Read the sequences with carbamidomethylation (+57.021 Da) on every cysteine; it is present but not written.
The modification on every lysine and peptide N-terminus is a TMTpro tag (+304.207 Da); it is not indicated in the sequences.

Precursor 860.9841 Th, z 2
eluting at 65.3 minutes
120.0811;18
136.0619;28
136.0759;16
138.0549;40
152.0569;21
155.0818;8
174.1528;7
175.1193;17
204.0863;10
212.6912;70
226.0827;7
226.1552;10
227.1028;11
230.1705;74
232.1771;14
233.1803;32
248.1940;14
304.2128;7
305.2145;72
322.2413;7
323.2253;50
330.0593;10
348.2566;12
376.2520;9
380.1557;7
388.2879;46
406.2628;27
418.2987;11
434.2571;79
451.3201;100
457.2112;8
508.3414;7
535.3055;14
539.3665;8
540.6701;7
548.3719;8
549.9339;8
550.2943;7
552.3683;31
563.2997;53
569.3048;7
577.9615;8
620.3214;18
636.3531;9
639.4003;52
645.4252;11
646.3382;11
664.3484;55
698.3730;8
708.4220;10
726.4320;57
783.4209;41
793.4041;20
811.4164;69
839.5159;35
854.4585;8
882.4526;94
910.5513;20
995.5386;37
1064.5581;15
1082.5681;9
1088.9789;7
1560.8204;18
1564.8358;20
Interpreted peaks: y1 at 451.3201, y2 at 552.3683, y3 at 639.4003, y4 at 726.4320, y5 at 839.5159, y6 at 910.5513, b1 at 434.2571, b2 at 563.2997, b3 at 664.3484, b4 at 811.4164, b5 at 882.4526, b6 at 995.5386, b7 at 1082.5681, y4-18 at 708.4220, b3-18 at 646.3382, b4-18 at 793.4041, b7-18 at 1064.5581, a1 at 406.2628, a2 at 535.3055, a3 at 636.3531, a4 at 783.4209, a5 at 854.4585, imm. F at 120.0811, tag ion at 305.2145
Potential peptides: {"EETFALSSTK": "very high"}
Mods: only the fixed ones
Molecular formula: C64[13C]14H127N13[15N]4O25
Precursor error: -0.2 ppm
Intensity explained: 58%
Backbone bonds with an ion: 9 of 9
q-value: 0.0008
Precursor neutral mass: 1719.954 Da
Order not shown by the fragments: none

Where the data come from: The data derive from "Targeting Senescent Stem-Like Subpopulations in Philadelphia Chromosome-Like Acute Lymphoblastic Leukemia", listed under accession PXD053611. Taxonomy: Mus musculus. Conditions of this sample: run type: fraction series; material: leukemia cells from xenograft; health: CRLF2-rearranged Ph-like B-cell acute lymphoblastic leukemia; treatment: ruxolitinib in vivo; extract: TiO2 phosphopeptide enrichment; mixed channels: ruxolitinib 0, 3, 7, 28, 56 days in two xenograft models; fraction: 14. Digestion enzyme: trypsin. Tandem mass spectra were obtained on Q Exactive HF by means of HCD fragmentation.